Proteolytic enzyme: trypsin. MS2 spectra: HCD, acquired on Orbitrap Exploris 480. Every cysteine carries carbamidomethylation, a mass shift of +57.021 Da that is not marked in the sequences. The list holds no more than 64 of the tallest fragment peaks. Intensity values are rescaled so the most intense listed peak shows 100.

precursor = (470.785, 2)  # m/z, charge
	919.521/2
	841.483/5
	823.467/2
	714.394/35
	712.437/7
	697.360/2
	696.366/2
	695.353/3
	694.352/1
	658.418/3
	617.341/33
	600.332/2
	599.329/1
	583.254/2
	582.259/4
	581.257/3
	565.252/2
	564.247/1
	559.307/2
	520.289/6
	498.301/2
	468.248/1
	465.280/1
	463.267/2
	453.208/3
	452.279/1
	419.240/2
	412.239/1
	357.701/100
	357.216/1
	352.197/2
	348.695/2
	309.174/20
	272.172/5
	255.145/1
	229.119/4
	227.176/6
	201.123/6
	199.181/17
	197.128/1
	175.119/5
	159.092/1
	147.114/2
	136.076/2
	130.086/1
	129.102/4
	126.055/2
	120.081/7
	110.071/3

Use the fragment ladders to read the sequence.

Converting the precursor at m/z 470.785 (2+) to neutral mass gives 939.555 Da.

Reading the y ions from the C-terminus, with water plus a proton (19.018) as the start:
y1 175.119: +156.101 = R
y2 272.172: +97.053 = P
y3 419.240: +147.068 = F
y4 520.289: +101.049 = T
y5 617.341: +97.052 = P
y6 714.394: +97.053 = P
MH+ minus the last y ion: 226.17 = tentatively L/I + L/I

From these steps alone: <226.17>PPTFPR.

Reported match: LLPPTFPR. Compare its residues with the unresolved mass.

LL weighs 226.168, for the gap of 226.17.
Peptide mass: 939.554 Da (calculated).

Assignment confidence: 0.99
Identified fragments: {"imm F": 120.081, "y(1)": 175.119, "a(2)": 199.181, "b(2)": 227.176, "y(2)-NH3": 255.145, "y(2)": 272.172, "y(5)++": 309.174, "y(6)-H2O++": 348.695, "y(6)++": 357.701, "y(3)": 419.240, "y(4)": 520.289, "y(5)-H2O": 599.329, "y(5)": 617.341, "y(6)": 714.394}